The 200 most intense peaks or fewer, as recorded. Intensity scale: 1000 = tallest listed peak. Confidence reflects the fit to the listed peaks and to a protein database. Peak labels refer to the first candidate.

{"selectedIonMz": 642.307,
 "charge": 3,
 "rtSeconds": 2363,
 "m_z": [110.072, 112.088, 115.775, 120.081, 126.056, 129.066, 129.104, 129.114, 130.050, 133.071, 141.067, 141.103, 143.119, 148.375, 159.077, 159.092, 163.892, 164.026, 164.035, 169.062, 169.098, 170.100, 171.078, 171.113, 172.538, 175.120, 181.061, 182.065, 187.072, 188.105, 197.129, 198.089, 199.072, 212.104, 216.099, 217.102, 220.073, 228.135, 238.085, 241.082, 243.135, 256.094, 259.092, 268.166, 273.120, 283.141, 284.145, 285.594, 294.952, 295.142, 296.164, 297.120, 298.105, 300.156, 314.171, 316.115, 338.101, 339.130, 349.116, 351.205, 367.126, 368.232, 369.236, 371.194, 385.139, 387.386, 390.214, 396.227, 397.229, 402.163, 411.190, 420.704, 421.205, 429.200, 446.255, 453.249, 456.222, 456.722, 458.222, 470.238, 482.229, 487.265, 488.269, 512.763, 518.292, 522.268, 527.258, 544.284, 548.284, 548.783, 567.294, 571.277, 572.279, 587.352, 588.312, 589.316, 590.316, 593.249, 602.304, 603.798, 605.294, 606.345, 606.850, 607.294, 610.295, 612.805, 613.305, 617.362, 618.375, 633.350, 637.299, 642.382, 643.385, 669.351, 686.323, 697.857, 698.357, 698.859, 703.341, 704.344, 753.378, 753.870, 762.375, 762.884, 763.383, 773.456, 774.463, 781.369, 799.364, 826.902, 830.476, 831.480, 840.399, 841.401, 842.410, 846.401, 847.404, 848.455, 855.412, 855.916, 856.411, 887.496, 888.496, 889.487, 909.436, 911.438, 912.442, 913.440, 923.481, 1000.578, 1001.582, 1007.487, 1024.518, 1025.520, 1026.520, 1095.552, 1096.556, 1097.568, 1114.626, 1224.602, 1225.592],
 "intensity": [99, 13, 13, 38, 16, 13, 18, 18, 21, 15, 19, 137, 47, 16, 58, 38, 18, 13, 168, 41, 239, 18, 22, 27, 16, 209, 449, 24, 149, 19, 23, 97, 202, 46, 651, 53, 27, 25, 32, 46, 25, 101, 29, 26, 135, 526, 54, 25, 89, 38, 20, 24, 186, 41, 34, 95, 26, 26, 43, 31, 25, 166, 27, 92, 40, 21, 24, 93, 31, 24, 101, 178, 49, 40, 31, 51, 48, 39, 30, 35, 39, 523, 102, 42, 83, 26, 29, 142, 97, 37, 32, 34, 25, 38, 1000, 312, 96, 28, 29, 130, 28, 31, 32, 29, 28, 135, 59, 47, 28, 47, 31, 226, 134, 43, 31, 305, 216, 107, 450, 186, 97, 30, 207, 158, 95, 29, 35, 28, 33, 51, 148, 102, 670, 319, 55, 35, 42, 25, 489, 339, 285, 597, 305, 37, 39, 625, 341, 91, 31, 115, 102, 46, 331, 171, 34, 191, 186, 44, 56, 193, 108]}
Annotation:
| m/z | ion |
|---|---|
| 175.120 | y1 |
| 390.214 | y3 |
| 487.265 | y4 |
| 588.312 | y5 |
| 703.341 | y6 |
| 840.399 | y7 |
| 420.704 | y7(2+) |
| 911.438 | y8 |
| 456.222 | y8(2+) |
| 1024.518 | y9 |
| 512.763 | y9(2+) |
| 1095.552 | y10 |
| 548.284 | y10(2+) |
| 1224.602 | y11 |
| 612.805 | y11(2+) |
| 669.351 | y12(2+) |
| 697.857 | y13(2+) |
| 762.375 | y14(2+) |
| 826.902 | y15(2+) |
| 855.412 | y16(2+) |
| 216.099 | b2 |
| 273.120 | b3 |
| 402.163 | b4 |
| 470.238 | y4-NH3 |
| 1007.487 | y9-NH3 |
| 603.798 | y11-H2O(2+) |
| 753.378 | y14-H2O(2+) |
| 753.870 | y14-NH3(2+) |
| 846.401 | y16-H2O(2+) |
| 198.089 | b2-H2O |
| 199.072 | b2-NH3 |
| 256.094 | b3-NH3 |
| 385.139 | b4-NH3 |
| 188.105 | a2 |
| 143.119 | int. GL-CO |
| 159.077 | int. GE-CO |
| 169.062 | int. GE-H2O |
| 171.113 | int. GL |
| 187.072 | int. GE |
| 241.082 | int. EE-H2O |
| 243.135 | int. LE |
| 259.092 | int. EE |
| 296.164 | int. LEA-H2O |
| 298.105 | int. GEE-H2O |
| 300.156 | int. EGL |
| 314.171 | int. LEA |
| 316.115 | int. GEE |
| 371.194 | int. GLEA |
| 429.200 | int. EEGL |
| 110.072 | H immonium |
| 112.088 | R-NH3 immonium |
| 129.114 | R immonium |
| 217.102 | b2+i |
| 421.205 | y7(2+)+i |
| 456.722 | y8(2+)+i |
| 488.269 | y4+i |
| 548.783 | y10(2+)+i |
| 589.316 | y5+i |
| 590.316 | y5+2i |
| 613.305 | y11(2+)+i |
| 698.357 | y13(2+)+i |
| 698.859 | y13(2+)+2i |
| 704.344 | y6+i |
| 841.401 | y7+i |
| 842.410 | y7+2i |
| 855.916 | y16(2+)+i |
| 856.411 | y16(2+)+2i |
| 912.442 | y8+i |
| 913.440 | y8+2i |
| 1025.520 | y9+i |
| 1026.520 | y9+2i |
| 1096.556 | y10+i |
| 1097.568 | y10+2i |
First choice: SQGEEGLEALAHDTPSQR
Est. probability: 0.99
PTMs: none
Elemental formula: C78H125N25O32
Theoretical neutral mass: 1923.8922 Da
Share of listed intensity explained: 65%
Backbone bonds with an ion: 15 of 17
Taxon: Homo sapiens
Observed mass: 1923.899 Da
Stretches of unproven order: S1-Q2, S16-Q17

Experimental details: The sample was sourced from Homo sapiens. Fragmented using HCD.